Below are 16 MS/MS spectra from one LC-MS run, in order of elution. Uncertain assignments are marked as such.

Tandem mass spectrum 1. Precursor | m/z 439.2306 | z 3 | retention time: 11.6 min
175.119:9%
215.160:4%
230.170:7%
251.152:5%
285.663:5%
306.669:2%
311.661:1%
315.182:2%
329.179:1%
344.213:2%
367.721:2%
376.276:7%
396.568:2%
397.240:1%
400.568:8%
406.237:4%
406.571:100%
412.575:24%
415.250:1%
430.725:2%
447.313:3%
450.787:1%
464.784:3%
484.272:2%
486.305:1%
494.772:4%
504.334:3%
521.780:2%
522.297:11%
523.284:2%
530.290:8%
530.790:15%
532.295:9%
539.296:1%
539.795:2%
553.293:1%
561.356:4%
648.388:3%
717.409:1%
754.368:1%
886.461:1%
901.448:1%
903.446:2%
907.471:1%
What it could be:
1. (+229.16)-RDS(+79.97)SGGAK(+229.16) (prob. 0.98)
Mass error: +0.1 ppm
Backbone bonds with an ion: 6 of 7
Neutral mass: 1314.670 Da
Assigned peaks: 376.276 = y1+; 447.313 = y2+; 504.334 = y3+; 561.356 = y4+; 648.388 = y5+; 251.152 = b2++; 717.409 = y6-H3PO4+; 484.272 = b2-NH3+; 285.663 = b3-H3PO4++; 329.179 = b4-H3PO4++; 406.571 = parent-H3PO4+++; 230.170 = intact tag

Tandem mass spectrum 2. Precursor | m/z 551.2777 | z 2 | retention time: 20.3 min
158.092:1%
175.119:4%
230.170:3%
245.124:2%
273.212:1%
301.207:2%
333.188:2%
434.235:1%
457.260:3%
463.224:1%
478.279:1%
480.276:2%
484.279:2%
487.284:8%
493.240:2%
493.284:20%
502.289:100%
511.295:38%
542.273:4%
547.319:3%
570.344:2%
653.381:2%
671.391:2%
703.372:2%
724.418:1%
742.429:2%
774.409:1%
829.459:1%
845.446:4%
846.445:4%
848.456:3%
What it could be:
1. (+229.16)-ASS(+79.97)LTASR (prob. 0.55)
2. (+229.16)-AS(+79.97)SLTASR (prob. 0.45)
Too few site-determining ions to place the modification firmly.
Neutral mass: 1100.541 Da
Assigned peaks (top candidate): 175.119 = y1+; 333.188 = y3+; 434.235 = y4+; 547.319 = y5+; 301.207 = b1+; 158.092 = y1-NH3+; 245.124 = y2-NH3+; 703.372 = y7-H3PO4+; 457.260 = b3-H3PO4+; 570.344 = b4-H3PO4+; 671.391 = b5-H3PO4+; 742.429 = b6-H3PO4+; 829.459 = b7-H3PO4+; 273.212 = a1+; 502.289 = parent-H3PO4++; 542.273 = parent-H2O++; 230.170 = intact tag

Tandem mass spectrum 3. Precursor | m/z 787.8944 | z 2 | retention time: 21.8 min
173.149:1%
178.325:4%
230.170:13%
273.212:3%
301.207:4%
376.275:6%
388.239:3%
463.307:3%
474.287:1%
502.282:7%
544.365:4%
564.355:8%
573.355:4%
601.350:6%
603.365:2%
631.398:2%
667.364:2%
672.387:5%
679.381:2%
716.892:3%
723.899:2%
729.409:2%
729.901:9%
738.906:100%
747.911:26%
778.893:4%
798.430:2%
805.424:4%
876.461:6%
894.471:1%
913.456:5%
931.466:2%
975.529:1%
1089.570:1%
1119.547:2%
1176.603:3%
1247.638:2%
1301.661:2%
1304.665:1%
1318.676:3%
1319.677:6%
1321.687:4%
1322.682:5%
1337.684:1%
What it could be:
1. (+229.16)-ASNVAGS(+79.97)DTSK(+229.16) (prob. 0.99)
Mass error: -0.8 ppm
Backbone bonds with an ion: 10 of 10
Neutral mass: 1573.774 Da
Assigned peaks: 376.275 = y1+; 463.307 = y2+; 564.355 = y3+; 679.381 = y4+; 301.207 = b1+; 388.239 = b2+; 502.282 = b3+; 601.350 = b4+; 672.387 = b5+; 729.409 = b6+; 805.424 = y6-H3PO4+; 876.461 = y7-H3PO4+; 975.529 = y8-H3PO4+; 1089.570 = y9-H3PO4+; 1176.603 = y10-H3PO4+; 798.430 = b7-H3PO4+; 913.456 = b8-H3PO4+; 273.212 = a1+; 474.287 = a3+; 573.355 = a4+; 738.906 = parent-H3PO4++; 778.893 = parent-H2O++; 230.170 = intact tag

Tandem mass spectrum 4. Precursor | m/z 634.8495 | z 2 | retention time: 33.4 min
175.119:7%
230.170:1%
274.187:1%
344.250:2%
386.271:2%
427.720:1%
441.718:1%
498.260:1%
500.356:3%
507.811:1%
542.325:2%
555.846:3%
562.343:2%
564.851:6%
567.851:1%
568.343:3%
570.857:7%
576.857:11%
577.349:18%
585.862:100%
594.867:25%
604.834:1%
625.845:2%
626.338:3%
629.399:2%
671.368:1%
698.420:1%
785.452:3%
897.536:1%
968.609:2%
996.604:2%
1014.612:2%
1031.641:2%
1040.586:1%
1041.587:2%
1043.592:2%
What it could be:
1. (+229.16)-RSS(+79.97)ELLVR (prob. 0.75)
2. (+229.16)-RS(+79.97)SELLVR (prob. 0.20)
Too few site-determining ions to place the modification firmly.
Neutral mass: 1267.684 Da
Assigned peaks (top candidate): 175.119 = y1+; 274.187 = y2+; 500.356 = y4+; 629.399 = y5+; 386.271 = b1+; 441.718 = b5++; 498.260 = b6++; 698.420 = y6-H3PO4+; 785.452 = y7-H3PO4+; 542.325 = b3-H3PO4+; 671.368 = b4-H3PO4+; 897.536 = b6-H3PO4+; 996.604 = b7-H3PO4+; 585.862 = parent-H3PO4++; 625.845 = parent-H2O++; 626.338 = parent-NH3++; 230.170 = intact tag

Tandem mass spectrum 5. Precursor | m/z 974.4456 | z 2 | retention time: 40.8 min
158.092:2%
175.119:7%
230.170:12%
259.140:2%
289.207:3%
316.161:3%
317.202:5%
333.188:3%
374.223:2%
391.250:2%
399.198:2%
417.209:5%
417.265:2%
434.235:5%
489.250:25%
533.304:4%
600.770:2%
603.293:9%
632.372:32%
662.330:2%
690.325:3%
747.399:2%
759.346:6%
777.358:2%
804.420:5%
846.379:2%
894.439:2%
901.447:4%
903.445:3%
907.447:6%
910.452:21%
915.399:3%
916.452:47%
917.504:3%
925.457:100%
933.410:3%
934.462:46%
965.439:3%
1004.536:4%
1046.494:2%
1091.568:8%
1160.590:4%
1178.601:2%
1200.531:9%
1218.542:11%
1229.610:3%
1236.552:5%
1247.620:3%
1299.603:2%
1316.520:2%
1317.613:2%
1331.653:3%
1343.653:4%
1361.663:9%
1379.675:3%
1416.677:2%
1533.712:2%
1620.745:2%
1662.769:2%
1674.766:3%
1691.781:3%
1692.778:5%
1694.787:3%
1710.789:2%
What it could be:
1. (+229.16)-SGDNSS(+79.97)SSLGDVVTGTR (prob. 0.60)
2. (+229.16)-SGDNS(+79.97)SSSLGDVVTGTR (prob. 0.20)
3. (+229.16)-SGDNSSS(+79.97)SLGDVVTGTR (prob. 0.15)
Too few site-determining ions to place the modification firmly.
Neutral mass: 1946.877 Da
Assigned peaks (top candidate): 175.119 = y1+; 333.188 = y3+; 434.235 = y4+; 533.304 = y5+; 632.372 = y6+; 747.399 = y7+; 804.420 = y8+; 917.504 = y9+; 1004.536 = y10+; 1091.568 = y11+; 317.202 = b1+; 374.223 = b2+; 489.250 = b3+; 603.293 = b4+; 690.325 = b5+; 1316.520 = b11+; 158.092 = y1-NH3+; 259.140 = y2-NH3+; 316.161 = y3-NH3+; 417.209 = y4-NH3+; 1160.590 = y12-H3PO4+; 1247.620 = y13-H3PO4+; 1361.663 = y14-H3PO4+; 1533.712 = y16-H3PO4+; 759.346 = b6-H3PO4+; 846.379 = b7-H3PO4+; 933.410 = b8-H3PO4+; 1046.494 = b9-H3PO4+; 1218.542 = b11-H3PO4+; 1317.613 = b12-H3PO4+; 1416.677 = b13-H3PO4+; 289.207 = a1+; 662.330 = a5+; 925.457 = parent-H3PO4++; 965.439 = parent-H2O++; 230.170 = intact tag

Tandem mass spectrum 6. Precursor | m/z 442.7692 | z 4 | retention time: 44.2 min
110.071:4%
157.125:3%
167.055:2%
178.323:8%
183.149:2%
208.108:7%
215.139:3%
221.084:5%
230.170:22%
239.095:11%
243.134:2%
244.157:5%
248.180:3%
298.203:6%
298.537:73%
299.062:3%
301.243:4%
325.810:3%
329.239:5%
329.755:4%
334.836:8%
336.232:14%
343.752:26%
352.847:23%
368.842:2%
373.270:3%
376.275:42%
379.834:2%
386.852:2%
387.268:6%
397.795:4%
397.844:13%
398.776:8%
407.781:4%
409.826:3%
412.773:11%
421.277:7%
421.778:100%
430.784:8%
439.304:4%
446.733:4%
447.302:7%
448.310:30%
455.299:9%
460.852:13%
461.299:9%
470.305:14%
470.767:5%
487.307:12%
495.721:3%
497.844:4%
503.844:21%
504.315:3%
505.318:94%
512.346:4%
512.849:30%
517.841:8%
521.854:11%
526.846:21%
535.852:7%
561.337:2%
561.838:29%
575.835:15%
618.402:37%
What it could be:
1. (+229.16)-VK(+229.16)SS(+79.97)PLIEK(+229.16) (prob. 0.95)
Mass error: -2.2 ppm
Backbone bonds with an ion: 7 of 8
Neutral mass: 1767.048 Da
Assigned peaks: 376.275 = y1+; 505.318 = y2+; 618.402 = y3+; 329.239 = b1+; 343.752 = b2++; 387.268 = b3++; 470.767 = b4++; 575.835 = b6++; 487.307 = y2-H2O+; 244.157 = y2-H2O++; 421.778 = b4-H3PO4++; 470.305 = b5-H3PO4++; 526.846 = b6-H3PO4++; 301.243 = a1+; 215.139 = internal-IE-CO; 243.134 = internal-IE; 230.170 = intact tag

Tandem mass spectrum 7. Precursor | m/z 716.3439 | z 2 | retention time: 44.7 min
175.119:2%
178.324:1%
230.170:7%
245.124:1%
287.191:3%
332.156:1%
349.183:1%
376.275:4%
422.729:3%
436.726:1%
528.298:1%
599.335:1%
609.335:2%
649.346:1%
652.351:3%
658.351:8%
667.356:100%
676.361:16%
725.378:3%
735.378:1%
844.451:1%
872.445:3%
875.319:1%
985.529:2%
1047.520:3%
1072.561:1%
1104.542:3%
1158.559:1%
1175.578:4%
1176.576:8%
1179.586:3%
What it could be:
1. (+229.16)-GPGSAGS(+79.97)FLSSR (prob. 0.99)
Mass error: -1.8 ppm
Backbone bonds with an ion: 6 of 11
Neutral mass: 1430.673 Da
Assigned peaks: 175.119 = y1+; 349.183 = y3+; 609.335 = y5+; 287.191 = b1+; 528.298 = b4+; 599.335 = b5+; 245.124 = y2-NH3+; 332.156 = y3-NH3+; 735.378 = y7-H3PO4+; 1047.520 = y11-H3PO4+; 725.378 = b7-H3PO4+; 872.445 = b8-H3PO4+; 985.529 = b9-H3PO4+; 1072.561 = b10-H3PO4+; 667.356 = parent-H3PO4++; 230.170 = intact tag

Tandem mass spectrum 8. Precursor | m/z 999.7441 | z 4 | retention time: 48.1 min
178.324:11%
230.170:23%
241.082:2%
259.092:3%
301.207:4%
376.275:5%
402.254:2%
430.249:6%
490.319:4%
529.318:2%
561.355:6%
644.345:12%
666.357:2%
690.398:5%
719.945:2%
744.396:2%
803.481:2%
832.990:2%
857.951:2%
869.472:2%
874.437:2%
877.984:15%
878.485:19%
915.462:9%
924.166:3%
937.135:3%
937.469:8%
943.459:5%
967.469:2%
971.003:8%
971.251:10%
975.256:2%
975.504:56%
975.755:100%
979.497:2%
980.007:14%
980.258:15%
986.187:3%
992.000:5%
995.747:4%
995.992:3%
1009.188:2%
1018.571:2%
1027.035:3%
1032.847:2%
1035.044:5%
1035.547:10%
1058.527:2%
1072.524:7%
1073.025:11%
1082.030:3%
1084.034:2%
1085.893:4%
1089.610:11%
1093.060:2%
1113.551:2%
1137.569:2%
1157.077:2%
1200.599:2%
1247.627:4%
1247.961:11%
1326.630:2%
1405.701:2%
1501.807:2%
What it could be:
1. (+229.16)-AEVDTES(+79.97)GEK(+229.16)VEDQGEPRPSLDAGSAIEANK(+229.16) (prob. 0.95)
Mass error: -3.6 ppm
Backbone bonds with an ion: 16 of 30
Neutral mass: 3994.947 Da
Assigned peaks: 376.275 = y1+; 490.319 = y2+; 561.355 = y3+; 690.398 = y4+; 803.481 = y5+; 1018.571 = y8+; 1089.610 = y9+; 1501.807 = y13+; 877.984 = y15++; 1035.044 = y18++; 1157.077 = y20++; 301.207 = b1+; 430.249 = b2+; 529.318 = b3+; 644.345 = b4+; 874.437 = b6+; 869.472 = y15-NH3++; 943.459 = b7-H3PO4+; 857.951 = b12-H3PO4++; 915.462 = b13-H3PO4++; 979.497 = b14-H3PO4++; 1072.524 = b16-H3PO4++; 1247.627 = b19-H3PO4++; 402.254 = a2+; 975.256 = parent-H3PO4++++; 666.357 = internal-PRPSLD; 230.170 = intact tag; 878.485 = y15++ isotope; 1035.547 = y18++ isotope; 1073.025 = b16-H3PO4++ isotope

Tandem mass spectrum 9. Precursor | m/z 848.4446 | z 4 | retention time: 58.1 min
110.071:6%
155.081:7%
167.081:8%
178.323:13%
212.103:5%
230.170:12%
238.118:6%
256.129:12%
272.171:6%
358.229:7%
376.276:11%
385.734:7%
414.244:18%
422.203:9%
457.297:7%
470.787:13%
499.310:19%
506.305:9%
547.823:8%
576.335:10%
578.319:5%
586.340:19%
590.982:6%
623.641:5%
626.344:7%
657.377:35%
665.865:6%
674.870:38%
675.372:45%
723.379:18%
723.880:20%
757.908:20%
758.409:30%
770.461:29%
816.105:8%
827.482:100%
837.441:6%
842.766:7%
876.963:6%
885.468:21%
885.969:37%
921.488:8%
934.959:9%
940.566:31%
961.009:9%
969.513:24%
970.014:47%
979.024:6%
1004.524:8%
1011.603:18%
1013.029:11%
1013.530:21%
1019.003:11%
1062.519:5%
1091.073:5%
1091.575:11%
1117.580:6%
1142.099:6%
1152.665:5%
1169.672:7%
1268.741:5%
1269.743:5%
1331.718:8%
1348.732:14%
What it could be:
1. (+229.16)-QVEALGLATGVSPAPGTPS(+79.97)PPPAATVTDRAPR (prob. 0.98)
Mass error: -1.6 ppm
Backbone bonds with an ion: 14 of 31
Neutral mass: 3389.749 Da
Assigned peaks: 272.171 = y2+; 499.310 = y4+; 626.344 = y12++; 1348.732 = y13+; 674.870 = y13++; 358.229 = b1+; 457.297 = b2+; 586.340 = b3+; 657.377 = b4+; 770.461 = b5+; 827.482 = b6+; 940.566 = b7+; 1011.603 = b8+; 1169.672 = b10+; 1268.741 = b11+; 969.513 = y9-NH3+; 1331.718 = y13-NH3+; 665.865 = y13-H2O++; 757.908 = y15-H3PO4++; 885.468 = y18-H3PO4++; 1013.029 = y21-H3PO4++; 1091.073 = y23-H3PO4++; 155.081 = internal-PG; 238.118 = internal-SPA-H2O; 256.129 = internal-SPA; 230.170 = intact tag; 675.372 = y13++ isotope; 758.409 = y15-H3PO4++ isotope; 885.969 = y18-H3PO4++ isotope; 1013.530 = y21-H3PO4++ isotope; 1091.575 = y23-H3PO4++ isotope; 1269.743 = b11+ isotope

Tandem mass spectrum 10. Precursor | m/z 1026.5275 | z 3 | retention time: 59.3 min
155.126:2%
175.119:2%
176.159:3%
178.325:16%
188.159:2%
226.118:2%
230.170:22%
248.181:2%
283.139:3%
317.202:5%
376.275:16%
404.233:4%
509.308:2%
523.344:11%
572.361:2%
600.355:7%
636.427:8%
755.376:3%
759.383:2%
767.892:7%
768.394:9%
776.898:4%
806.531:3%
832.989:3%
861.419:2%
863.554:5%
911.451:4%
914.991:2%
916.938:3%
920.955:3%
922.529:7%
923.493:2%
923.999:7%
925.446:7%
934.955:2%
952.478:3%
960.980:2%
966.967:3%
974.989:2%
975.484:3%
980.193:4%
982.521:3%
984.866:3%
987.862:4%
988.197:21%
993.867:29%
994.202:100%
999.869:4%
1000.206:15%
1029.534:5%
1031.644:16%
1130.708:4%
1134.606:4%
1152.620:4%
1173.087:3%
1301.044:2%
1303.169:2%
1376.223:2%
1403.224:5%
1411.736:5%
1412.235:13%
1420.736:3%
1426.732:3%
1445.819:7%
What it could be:
1. (+229.16)-SSPVPRS(+79.97)PDREDGEEVPAGGILFK(+229.16) (prob. 0.99)
Mass error: -1.0 ppm
Backbone bonds with an ion: 13 of 23
Neutral mass: 3076.561 Da
Assigned peaks: 376.275 = y1+; 523.344 = y2+; 636.427 = y3+; 806.531 = y5+; 863.554 = y6+; 1031.644 = y8+; 1130.708 = y9+; 1445.819 = y12+; 923.493 = y15++; 1029.534 = y17++; 317.202 = b1+; 404.233 = b2+; 600.355 = b4+; 914.991 = y15-NH3++; 922.529 = b7-H3PO4+; 1134.606 = b9-H3PO4+; 767.892 = b12-H3PO4++; 925.446 = b15-H3PO4++; 974.989 = b16-H3PO4++; 572.361 = a4+; 993.867 = parent-H3PO4+++; 226.118 = internal-PAG; 283.139 = internal-PAGG; 509.308 = internal-PAGGIL; 230.170 = intact tag; 768.394 = b12-H3PO4++ isotope; 975.484 = b16-H3PO4++ isotope

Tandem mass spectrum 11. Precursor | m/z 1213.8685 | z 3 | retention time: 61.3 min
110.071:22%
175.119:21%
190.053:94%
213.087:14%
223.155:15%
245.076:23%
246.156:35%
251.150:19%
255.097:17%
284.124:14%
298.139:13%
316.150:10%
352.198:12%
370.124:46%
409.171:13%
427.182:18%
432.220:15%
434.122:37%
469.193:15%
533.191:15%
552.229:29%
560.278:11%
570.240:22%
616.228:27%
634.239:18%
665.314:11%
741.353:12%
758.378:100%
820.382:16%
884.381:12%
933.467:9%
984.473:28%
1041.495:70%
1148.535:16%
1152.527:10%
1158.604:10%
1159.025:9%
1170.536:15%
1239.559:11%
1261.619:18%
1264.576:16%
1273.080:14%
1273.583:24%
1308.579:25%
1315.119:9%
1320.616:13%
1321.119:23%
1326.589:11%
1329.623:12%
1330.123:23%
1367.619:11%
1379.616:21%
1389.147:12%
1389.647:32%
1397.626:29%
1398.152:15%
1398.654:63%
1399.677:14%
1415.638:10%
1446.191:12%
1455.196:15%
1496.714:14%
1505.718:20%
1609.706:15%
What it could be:
1. (+42.01)-M(+15.99)EDVTLHIVERPYSGFPDASS(+79.97)EGPEPTQGEAR (prob. 0.85)
2. (+42.01)-M(+15.99)EDVTLHIVERPYSGFPDAS(+79.97)SEGPEPTQGEAR (prob. 0.10)
Too few site-determining ions to place the modification firmly.
Mass error: -1.0 ppm
Backbone bonds with an ion: 13 of 31
Neutral mass: 3638.584 Da
Assigned peaks (top candidate): 175.119 = y1+; 246.156 = y2+; 432.220 = y4+; 560.278 = y5+; 758.378 = y7+; 984.473 = y9+; 1041.495 = y10+; 1170.536 = y11+; 190.053 = b1+; 434.122 = b3+; 533.191 = b4+; 634.239 = b5+; 884.381 = b7+; 741.353 = y7-NH3+; 1152.527 = y11-H2O+; 1239.559 = y12-H3PO4+; 1326.589 = y13-H3PO4+; 1397.626 = y14-H3PO4+; 1609.706 = y16-H3PO4+; 1159.025 = y22-H3PO4++; 1273.080 = y24-H3PO4++; 1329.623 = y25-H3PO4++; 1398.152 = y26-H3PO4++; 255.097 = b2-CH4SO+; 370.124 = b3-CH4SO+; 469.193 = b4-CH4SO+; 570.240 = b5-CH4SO+; 616.228 = b5-H2O+; 820.382 = b7-CH4SO+; 933.467 = b8-CH4SO+; 213.087 = internal-PD; 223.155 = internal-LH-CO; 245.076 = internal-ED; 251.150 = internal-LH; 284.124 = internal-PDA; 298.139 = internal-DVT-H2O; 316.150 = internal-DVT; 352.198 = internal-TLH; 110.071 = Imm-H; 1273.583 = y24-H3PO4++ isotope; 1330.123 = y25-H3PO4++ isotope

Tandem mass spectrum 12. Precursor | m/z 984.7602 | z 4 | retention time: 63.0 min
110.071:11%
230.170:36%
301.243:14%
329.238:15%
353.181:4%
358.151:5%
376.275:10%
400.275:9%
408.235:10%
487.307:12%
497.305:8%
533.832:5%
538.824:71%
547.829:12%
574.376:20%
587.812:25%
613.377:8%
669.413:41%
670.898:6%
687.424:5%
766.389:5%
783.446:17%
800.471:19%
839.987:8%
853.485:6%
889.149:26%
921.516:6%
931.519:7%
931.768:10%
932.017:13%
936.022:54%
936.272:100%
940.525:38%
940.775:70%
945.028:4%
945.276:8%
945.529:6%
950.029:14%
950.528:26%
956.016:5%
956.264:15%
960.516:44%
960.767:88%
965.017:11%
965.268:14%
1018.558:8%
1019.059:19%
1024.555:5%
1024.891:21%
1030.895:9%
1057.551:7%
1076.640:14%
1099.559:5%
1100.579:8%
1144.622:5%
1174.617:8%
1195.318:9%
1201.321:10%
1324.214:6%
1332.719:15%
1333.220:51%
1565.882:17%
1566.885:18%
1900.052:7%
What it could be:
1. (+229.16)-VASLS(+79.97)PART(+79.97)PPASLYHGYLPENGVLRPEPTK(+229.16) (prob. 0.95)
Mass error: -0.9 ppm
Backbone bonds with an ion: 13 of 30
Neutral mass: 3935.012 Da
Assigned peaks: 376.275 = y1+; 574.376 = y3+; 800.471 = y5+; 613.377 = y9++; 1565.882 = y12+; 783.446 = y12++; 839.987 = y13++; 921.516 = y14++; 950.029 = y15++; 1018.558 = y16++; 1332.719 = y22++; 329.238 = b1+; 400.275 = b2+; 487.307 = b3+; 1324.214 = y22-NH3++; 669.413 = b5-H3PO4+; 497.305 = b8-H3PO4++; 1174.617 = b9-H3PO4+; 587.812 = b9-H3PO4++; 301.243 = a1+; 353.181 = internal-PPAS; 358.151 = internal-YHG; 110.071 = Imm-H; 230.170 = intact tag; 950.528 = y15++ isotope; 1019.059 = y16++ isotope; 1566.885 = y12+ isotope

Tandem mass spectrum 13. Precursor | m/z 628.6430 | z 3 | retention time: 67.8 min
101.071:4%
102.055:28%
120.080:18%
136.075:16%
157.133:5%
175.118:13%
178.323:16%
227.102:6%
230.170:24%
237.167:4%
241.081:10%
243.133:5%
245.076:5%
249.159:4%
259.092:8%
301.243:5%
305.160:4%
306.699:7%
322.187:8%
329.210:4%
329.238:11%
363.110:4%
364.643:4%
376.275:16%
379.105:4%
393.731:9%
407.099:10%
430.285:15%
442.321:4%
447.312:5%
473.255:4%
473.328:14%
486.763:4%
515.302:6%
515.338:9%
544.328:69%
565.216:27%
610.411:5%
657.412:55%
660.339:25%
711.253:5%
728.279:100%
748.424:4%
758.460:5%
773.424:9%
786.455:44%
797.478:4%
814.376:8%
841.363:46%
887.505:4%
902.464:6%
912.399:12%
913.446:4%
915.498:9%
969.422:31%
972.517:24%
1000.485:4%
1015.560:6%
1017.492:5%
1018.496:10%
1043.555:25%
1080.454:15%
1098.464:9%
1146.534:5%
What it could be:
1. (+229.16)-VENLTEGAIYY(+79.97)FR (prob. 0.98)
Mass error: +0.1 ppm
Backbone bonds with an ion: 9 of 12
Neutral mass: 1882.907 Da
Assigned peaks: 175.118 = y1+; 322.187 = y2+; 565.216 = y3+; 728.279 = y4+; 364.643 = y4++; 841.363 = y5+; 912.399 = y6+; 969.422 = y7+; 1098.464 = y8+; 329.238 = b1+; 786.455 = b5+; 915.498 = b6+; 972.517 = b7+; 1043.555 = b8+; 305.160 = y2-NH3+; 711.253 = y4-NH3+; 1080.454 = y8-H2O+; 301.243 = a1+; 430.285 = a2+; 544.328 = a3+; 758.460 = a5+; 887.505 = a6+; 1015.560 = a8+; 379.105 = internal-YY(+79.97)-CO; 407.099 = internal-YY(+79.97); 102.055 = Imm-E; 120.080 = Imm-F; 136.075 = Imm-Y; 230.170 = intact tag

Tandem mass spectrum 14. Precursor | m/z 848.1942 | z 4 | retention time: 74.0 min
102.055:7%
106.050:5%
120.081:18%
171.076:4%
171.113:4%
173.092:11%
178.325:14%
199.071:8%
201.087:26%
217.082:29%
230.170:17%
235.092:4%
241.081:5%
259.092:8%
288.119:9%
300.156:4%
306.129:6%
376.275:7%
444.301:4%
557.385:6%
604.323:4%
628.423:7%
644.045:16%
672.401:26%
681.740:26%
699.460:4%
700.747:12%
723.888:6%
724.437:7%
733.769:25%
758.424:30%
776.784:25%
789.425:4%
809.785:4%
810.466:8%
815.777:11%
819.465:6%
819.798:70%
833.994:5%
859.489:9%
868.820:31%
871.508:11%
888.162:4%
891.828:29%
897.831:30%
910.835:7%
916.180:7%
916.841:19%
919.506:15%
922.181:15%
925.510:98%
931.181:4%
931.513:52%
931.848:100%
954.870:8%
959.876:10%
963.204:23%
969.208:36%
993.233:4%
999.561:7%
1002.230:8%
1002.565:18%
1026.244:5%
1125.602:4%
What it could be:
1. (+229.16)-TLLAAGDK(+229.16)DGDGK(+229.16)IGVEEFS(+79.97)TLVAES (prob. 0.65)
2. (+229.16)-TLLAAGDK(+229.16)DGDGK(+229.16)IGVEEFST(+79.97)LVAES (prob. 0.35)
Too few site-determining ions to place the modification firmly.
Neutral mass: 3388.748 Da
Assigned peaks (top candidate): 106.050 = y1+; 235.092 = y2+; 306.129 = y3+; 444.301 = b2+; 557.385 = b3+; 628.423 = b4+; 699.460 = b5+; 871.508 = b7+; 672.401 = b9++; 758.424 = b11++; 644.045 = b13+++; 681.740 = b14+++; 700.747 = b15+++; 733.769 = b16+++; 776.784 = b17+++; 819.798 = b18+++; 868.820 = b19+++; 217.082 = y2-H2O+; 288.119 = y3-H2O+; 300.156 = internal-VAE; 102.055 = Imm-E; 120.081 = Imm-F; 230.170 = intact tag

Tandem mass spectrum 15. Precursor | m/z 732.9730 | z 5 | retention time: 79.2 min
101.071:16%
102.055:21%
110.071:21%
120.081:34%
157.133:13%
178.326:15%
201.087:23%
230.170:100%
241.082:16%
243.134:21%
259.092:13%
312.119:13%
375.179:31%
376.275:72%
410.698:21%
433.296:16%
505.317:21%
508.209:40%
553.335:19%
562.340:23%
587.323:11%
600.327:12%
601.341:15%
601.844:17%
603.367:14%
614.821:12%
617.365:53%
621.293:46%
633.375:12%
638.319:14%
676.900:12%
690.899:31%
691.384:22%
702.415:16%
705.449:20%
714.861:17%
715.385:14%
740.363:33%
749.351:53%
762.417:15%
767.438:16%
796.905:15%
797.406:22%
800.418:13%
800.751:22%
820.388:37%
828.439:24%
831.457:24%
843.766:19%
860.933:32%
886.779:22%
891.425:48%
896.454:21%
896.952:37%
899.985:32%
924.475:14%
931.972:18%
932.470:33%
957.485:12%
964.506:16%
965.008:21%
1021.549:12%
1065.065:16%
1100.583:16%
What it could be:
1. (+229.16)-QVEQEK(+229.16)C(+45.99)ELQAALEEAEASLEHEEGK(+229.16) (prob. 0.45)
2. (+229.16)-QVEQEK(+229.16)C(+45.99)EIQAALEEAEASLEHEEGK(+229.16) (prob. 0.45)
Leucine and isoleucine cannot be told apart here.
Neutral mass: 3659.829 Da
Assigned peaks (top candidate): 376.275 = y1+; 433.296 = y2+; 562.340 = y3+; 691.384 = y4+; 828.439 = y5+; 957.485 = y6+; 614.821 = y9++; 714.861 = y11++; 101.071 = Imm-Q; 102.055 = Imm-E; 110.071 = Imm-H; 230.170 = intact tag

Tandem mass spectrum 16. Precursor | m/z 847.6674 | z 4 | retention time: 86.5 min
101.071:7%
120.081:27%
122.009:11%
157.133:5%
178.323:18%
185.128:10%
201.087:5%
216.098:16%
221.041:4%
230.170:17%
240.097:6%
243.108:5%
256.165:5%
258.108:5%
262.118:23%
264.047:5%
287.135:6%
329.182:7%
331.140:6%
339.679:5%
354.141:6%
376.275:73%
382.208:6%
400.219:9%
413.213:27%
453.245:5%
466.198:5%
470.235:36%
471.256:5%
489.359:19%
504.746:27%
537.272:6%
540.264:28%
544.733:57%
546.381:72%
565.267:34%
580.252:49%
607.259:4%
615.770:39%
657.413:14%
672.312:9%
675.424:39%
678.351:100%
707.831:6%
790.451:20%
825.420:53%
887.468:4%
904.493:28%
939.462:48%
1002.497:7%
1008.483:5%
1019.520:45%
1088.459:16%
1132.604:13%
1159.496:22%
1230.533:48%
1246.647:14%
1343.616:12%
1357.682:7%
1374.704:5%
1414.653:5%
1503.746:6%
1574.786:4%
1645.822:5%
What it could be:
1. (+229.16)-SC(+45.99)VLFNC(+45.99)AALASQIAAEQNLDNDEGLK(+229.16) (prob. 0.99)
Mass error: +0.6 ppm
Backbone bonds with an ion: 23 of 26
Neutral mass: 3386.640 Da
Assigned peaks: 376.275 = y1+; 489.359 = y2+; 546.381 = y3+; 675.424 = y4+; 790.451 = y5+; 904.493 = y6+; 1019.520 = y7+; 1132.604 = y8+; 1246.647 = y9+; 1374.704 = y10+; 1503.746 = y11+; 1574.786 = y12+; 1645.822 = y13+; 466.198 = b2+; 565.267 = b3+; 678.351 = b4+; 825.420 = b5+; 939.462 = b6+; 1088.459 = b7+; 1159.496 = b8+; 1230.533 = b9+; 1343.616 = b10+; 1414.653 = b11+; 657.413 = y4-H2O+; 887.468 = y6-NH3+; 1002.497 = y7-NH3+; 1357.682 = y10-NH3+; 537.272 = a3+; 157.133 = internal-AL-CO; 185.128 = internal-AL; 201.087 = internal-AE; 216.098 = internal-SQ; 221.041 = internal-C(+45.99)A; 240.097 = internal-EQ-H2O; 243.108 = internal-QN; 256.165 = internal-AAL; 258.108 = internal-EQ; 262.118 = internal-FN; 264.047 = internal-NC(+45.99); 287.135 = internal-ASQ; 329.182 = internal-SQI; 400.219 = internal-LASQ; 101.071 = Imm-Q; 120.081 = Imm-F; 230.170 = intact tag

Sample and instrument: Species of origin: Mus musculus. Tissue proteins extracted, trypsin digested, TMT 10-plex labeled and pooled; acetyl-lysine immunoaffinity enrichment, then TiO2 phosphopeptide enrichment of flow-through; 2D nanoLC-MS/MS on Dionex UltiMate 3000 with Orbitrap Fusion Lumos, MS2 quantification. Recorded for this sample: strain: C57BL/6J; material: quadriceps muscle; extract: TiO2 phosphopeptide enrichment (acetyl-lysine flow-through); sex: female; mixed groups: young, aged, aged + Corylin, pooled reference. Protein cleavage by trypsin. Instrument of acquisition: Orbitrap Fusion Lumos.